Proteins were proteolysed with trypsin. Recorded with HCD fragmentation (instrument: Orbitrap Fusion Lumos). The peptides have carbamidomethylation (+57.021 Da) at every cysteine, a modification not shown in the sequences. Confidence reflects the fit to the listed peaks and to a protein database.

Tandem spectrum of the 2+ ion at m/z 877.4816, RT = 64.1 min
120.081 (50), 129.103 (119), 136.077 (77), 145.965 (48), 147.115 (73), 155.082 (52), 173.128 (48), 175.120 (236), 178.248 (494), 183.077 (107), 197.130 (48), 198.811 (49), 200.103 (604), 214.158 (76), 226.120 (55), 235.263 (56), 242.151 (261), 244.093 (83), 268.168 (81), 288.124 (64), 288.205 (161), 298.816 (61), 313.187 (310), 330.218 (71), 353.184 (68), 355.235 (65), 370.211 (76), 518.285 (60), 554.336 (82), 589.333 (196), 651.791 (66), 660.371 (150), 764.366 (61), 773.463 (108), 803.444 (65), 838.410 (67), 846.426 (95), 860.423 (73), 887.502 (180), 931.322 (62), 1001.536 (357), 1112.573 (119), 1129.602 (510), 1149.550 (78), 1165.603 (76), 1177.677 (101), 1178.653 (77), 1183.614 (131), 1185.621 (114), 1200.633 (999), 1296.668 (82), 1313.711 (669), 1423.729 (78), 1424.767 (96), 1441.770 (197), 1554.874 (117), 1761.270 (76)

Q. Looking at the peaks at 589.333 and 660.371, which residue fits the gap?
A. A difference of 71.038 is observed; it matches alanine (A), residue mass 71.037.

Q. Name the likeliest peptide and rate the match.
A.
#1 AQLQLAQNNLAATEIR (confidence 99%)

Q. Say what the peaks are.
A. 175.120 y1 | 183.077 b2-NH3 | 200.103 b2 | 214.158 internal QL-CO | 242.151 internal QL | 288.205 y2 | 313.187 b3 | 355.235 internal LQL | 370.211 internal QLQ | 518.285 y4 | 554.336 b5 | 589.333 y5 | 660.371 y6 | 773.463 y7 | 887.502 y8 | 1001.536 y9 | 1112.573 y10-NH3 | 1129.602 y10 | 1183.614 y11-NH3 | 1200.633 y11 | 1296.668 y12-NH3 | 1313.711 y12 | 1424.767 y13-NH3 | 1441.770 y13 | 1554.874 y14

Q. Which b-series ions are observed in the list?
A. b2, b3 and b5.

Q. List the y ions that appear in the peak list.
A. y1, y2, y4, y5, y6, y7, y8, y9, y10, y11, y12, y13 and y14.

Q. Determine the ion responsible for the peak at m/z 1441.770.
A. m/z 1441.770, ion y13, the last 13 residues (QLAQNNLAATEIR), charge 1+.

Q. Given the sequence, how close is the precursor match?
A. Calculated m/z 877.4814 implies an error of +0.2 ppm.